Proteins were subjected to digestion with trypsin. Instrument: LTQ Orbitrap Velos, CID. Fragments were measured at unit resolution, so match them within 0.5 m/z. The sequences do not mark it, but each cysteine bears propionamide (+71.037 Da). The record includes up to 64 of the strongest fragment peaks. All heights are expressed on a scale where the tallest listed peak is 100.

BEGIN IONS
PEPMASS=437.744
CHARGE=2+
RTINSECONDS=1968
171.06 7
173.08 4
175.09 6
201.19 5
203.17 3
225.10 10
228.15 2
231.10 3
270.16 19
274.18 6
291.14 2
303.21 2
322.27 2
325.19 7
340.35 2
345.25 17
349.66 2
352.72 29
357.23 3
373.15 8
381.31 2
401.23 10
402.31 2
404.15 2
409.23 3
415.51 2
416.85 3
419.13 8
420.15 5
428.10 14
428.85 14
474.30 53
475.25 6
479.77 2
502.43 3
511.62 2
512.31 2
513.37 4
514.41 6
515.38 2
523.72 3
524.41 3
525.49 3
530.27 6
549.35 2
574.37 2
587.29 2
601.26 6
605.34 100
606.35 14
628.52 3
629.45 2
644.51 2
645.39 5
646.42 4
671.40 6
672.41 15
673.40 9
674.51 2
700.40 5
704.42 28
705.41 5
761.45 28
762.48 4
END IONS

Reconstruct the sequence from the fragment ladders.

Taking the precursor at m/z 437.744 with its charge of 2+, we get a neutral mass of 873.473 Da.

Series: y; read from: C-terminus; start: water plus a proton (19.018):
y1 175.09: +156.07 = R
y2 274.18: +99.09 = V
y3 345.25: +71.07 = A
y4 474.30: +129.05 = E
y5 605.34: +131.04 = M
y6 704.42: +99.08 = V
y7 761.45: +57.03 = G
Remainder from the last y ion to MH+: 113.03 = L/I

b series, N-terminal residue first, counted from a proton (1.007):
b2 171.06: +170.05 = possibly A + V, or G + L/I (order not shown)
b3 270.16: +99.10 = V
b4 401.23: +131.07 = M
b5 530.27: +129.04 = E
b6 601.26: +70.99 = A
b7 700.40: +99.14 = V
From the last b ion to the whole peptide (MH+, less water): 156.07 = R

The spectrum matches LGVMEAVR, whose calculated mass is 873.474 Da. The mass differences alone cannot distinguish L from I.

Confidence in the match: secure
Ions assigned: 171.06 b2, 175.09 y1, 270.16 b3, 274.18 y2, 345.25 y3, 352.72 y6++, 401.23 b4, 402.31 b4 M+1, 428.85 prec-H2O++, 474.30 y4, 475.25 y4 M+1, 512.31 b5-H2O, 530.27 b5, 587.29 y5-H2O, 601.26 b6, 605.34 y5, 606.35 y5 M+1, 672.41 a7, 700.40 b7, 704.42 y6, 705.41 y6 M+1, 761.45 y7, 762.48 y7 M+1